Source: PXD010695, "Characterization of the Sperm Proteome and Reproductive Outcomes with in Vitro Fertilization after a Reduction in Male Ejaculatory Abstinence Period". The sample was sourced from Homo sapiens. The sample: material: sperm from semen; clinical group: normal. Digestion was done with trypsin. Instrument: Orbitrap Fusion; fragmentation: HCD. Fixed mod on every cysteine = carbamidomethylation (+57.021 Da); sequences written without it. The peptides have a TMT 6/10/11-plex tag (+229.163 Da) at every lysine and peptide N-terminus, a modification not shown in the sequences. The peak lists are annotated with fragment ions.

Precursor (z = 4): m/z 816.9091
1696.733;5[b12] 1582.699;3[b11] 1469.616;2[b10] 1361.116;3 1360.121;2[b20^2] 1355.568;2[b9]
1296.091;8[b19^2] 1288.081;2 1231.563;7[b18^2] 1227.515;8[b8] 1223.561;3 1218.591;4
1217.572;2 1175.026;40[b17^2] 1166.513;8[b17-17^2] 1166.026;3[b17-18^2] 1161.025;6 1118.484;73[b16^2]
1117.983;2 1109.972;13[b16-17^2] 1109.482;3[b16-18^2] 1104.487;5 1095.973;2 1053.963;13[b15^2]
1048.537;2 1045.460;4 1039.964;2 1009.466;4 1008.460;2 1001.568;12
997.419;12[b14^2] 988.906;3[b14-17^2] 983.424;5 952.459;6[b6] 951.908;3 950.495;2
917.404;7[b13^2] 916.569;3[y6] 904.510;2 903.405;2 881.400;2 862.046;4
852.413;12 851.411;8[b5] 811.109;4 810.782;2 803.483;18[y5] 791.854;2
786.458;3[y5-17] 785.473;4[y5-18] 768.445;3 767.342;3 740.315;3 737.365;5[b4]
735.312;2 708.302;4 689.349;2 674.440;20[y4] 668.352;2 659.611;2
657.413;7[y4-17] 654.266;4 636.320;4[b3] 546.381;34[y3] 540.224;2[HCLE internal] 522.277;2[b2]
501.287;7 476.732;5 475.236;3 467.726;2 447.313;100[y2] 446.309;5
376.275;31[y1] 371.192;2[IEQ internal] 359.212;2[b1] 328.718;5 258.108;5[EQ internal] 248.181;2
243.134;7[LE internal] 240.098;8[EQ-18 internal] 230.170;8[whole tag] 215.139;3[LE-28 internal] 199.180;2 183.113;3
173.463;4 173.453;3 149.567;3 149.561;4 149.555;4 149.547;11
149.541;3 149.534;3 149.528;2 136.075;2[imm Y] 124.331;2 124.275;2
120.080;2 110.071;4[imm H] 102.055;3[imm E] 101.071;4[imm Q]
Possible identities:
1. EYNTNTCDQNLNHCLELIEQVAK (very high)
Modifications: only the fixed ones | Theoretical neutral mass: 3263.5957 Da | Mass error: +3.6 ppm | Matched intensity: 72% | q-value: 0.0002 | From protein: Mitochondria-eating protein (SPATA18, Q8TC71) | Protein positions: 27-49